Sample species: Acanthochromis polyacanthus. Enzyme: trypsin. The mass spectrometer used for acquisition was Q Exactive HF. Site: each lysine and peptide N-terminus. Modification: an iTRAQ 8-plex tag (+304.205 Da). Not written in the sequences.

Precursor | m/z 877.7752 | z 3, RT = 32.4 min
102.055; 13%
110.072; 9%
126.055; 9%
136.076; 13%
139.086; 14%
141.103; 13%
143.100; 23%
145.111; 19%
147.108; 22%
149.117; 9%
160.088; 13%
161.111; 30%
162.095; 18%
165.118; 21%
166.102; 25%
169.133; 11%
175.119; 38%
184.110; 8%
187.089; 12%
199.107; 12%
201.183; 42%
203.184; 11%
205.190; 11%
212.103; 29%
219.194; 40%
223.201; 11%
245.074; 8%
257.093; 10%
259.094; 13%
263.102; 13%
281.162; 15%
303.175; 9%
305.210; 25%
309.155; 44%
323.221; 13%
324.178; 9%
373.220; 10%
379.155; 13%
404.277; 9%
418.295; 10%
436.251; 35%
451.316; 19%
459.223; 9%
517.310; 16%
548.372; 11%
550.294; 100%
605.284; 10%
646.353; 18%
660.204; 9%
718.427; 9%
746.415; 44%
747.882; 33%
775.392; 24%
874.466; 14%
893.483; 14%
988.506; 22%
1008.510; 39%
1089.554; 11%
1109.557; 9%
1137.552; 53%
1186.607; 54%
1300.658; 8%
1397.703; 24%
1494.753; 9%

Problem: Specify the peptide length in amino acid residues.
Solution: It contains 20 residues.

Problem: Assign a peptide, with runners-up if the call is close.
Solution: {"MNPVFDEPPNPTNVEETLQR": 0.99}

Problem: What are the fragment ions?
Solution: 175.119 = y1, 303.175 = y2, 517.310 = y4, 646.353 = y5, 775.392 = y6, 874.466 = y7, 988.506 = y8, 1089.554 = y9, 1186.607 = y10, 1300.658 = y11, 1397.703 = y12, 1494.753 = y13, 747.882 = y13 2+, 436.251 = b1, 550.294 = b2, 746.415 = b4, 893.483 = b5, 1008.510 = b6, 1137.552 = b7, 718.427 = a4, 1109.557 = a7, 184.110 = int(NP-CO), 199.107 = int(PT), 212.103 = int(NP), 259.094 = int(EE), 263.102 = int(FD), 309.155 = int(PPN), 459.223 = int(PVFD), 102.055 = E immonium, 305.210 = cleaved tag

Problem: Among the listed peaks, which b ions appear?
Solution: b1, b2, b4, b5, b6 and b7.

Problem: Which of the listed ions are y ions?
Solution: y1, y2, y4, y5, y6, y7, y8, y9, y10, y11, y12 and y13.

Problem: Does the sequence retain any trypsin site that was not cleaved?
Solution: None.